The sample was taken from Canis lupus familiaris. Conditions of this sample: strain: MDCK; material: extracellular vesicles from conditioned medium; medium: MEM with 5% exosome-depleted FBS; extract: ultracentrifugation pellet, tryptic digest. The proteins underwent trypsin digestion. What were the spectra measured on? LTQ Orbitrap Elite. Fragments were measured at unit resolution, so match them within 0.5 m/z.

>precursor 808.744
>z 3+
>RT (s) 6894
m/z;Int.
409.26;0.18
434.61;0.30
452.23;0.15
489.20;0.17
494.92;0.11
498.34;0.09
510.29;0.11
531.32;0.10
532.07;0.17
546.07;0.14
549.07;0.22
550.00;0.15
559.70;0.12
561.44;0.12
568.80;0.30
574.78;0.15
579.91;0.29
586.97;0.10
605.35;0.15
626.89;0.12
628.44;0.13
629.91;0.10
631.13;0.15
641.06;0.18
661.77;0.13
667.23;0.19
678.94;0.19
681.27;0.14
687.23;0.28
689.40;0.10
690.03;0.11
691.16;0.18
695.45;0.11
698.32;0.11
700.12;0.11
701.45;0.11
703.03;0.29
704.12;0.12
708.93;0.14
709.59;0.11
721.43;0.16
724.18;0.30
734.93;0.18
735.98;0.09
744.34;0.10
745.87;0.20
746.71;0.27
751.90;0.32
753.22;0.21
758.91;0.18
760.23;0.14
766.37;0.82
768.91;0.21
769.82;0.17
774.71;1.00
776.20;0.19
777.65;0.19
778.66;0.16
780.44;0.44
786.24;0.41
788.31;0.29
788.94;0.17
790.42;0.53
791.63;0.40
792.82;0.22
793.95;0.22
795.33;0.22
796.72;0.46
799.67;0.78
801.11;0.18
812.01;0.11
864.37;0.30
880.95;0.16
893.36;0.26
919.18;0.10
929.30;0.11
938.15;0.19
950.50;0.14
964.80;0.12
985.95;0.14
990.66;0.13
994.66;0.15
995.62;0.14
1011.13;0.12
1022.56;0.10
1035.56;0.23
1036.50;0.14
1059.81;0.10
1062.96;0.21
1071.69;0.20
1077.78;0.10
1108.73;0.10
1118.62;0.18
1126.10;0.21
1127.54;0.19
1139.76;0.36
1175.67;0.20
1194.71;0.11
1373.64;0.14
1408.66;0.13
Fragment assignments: y_4 or y_15+++ at 549.07 | b_11++ at 559.70 | y_12++ at 689.40 | y_14++ at 766.37 | b_7 at 780.44 | y_7 at 864.37 | b_8 at 893.36 | y_17++ at 938.15 | y_18++ at 994.66 | b_19++ at 1035.56 | y_19++ at 1062.96 | b_11 or y_20-H2O++ at 1118.62 | y_20++ at 1127.54 | b_21++ at 1139.76
Call: AVEHLDDLPGALSELSDLH[Carbamidomethyl]AHK
ID confidence: outside chance, 35%
Could also be: AVEHLDDLPGALSELSD[Carbamidomethyl]LHAHK - outside chance, 30%; AVEHLDDLPGALSELSDLHAH[Carbamidomethyl]K - outside chance, 10%; none of these - outside chance, 25%
The fragments leave the site open.
Observed mass: 2423.210 Da